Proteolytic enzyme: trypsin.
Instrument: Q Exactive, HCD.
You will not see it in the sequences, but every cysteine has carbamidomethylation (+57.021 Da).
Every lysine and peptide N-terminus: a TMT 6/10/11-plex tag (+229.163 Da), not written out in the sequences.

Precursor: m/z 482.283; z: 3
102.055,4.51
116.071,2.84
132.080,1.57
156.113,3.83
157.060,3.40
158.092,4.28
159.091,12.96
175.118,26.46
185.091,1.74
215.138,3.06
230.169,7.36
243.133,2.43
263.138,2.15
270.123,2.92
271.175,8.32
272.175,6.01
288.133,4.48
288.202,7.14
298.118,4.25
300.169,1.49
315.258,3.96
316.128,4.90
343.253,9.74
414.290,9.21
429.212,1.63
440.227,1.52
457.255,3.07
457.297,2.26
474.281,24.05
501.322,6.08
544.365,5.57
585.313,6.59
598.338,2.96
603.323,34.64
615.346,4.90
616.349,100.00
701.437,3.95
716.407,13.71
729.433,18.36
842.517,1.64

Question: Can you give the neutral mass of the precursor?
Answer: 1443.827 Da, from (m/z − 1.00728) × 3.

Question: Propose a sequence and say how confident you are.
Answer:
1. LASDLLEWIR - very strong, 99%

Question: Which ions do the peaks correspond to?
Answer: 102.06 (Imm-E) | 158.09 (y1-NH3) | 159.09 (Imm-W) | 175.12 (y1) | 215.14 (internal LE-CO) | 230.17 (cleaved tag) | 243.13 (internal LE) | 271.18 (y2-NH3) | 272.18 (internal WI-CO) | 288.13 (internal EW-CO) | 288.20 (y2) | 298.12 (internal EW-H2O) | 300.17 (internal WI) | 315.26 (a1) | 316.13 (internal EW) | 343.25 (b1) | 414.29 (b2) | 429.21 (internal LEW) | 457.26 (y3-NH3) | 474.28 (y3) | 501.32 (b3) | 585.31 (y4-H2O) | 598.34 (b4-H2O) | 603.32 (y4) | 616.35 (b4) | 701.44 (a5) | 716.41 (y5) | 729.43 (b5) | 842.52 (b6)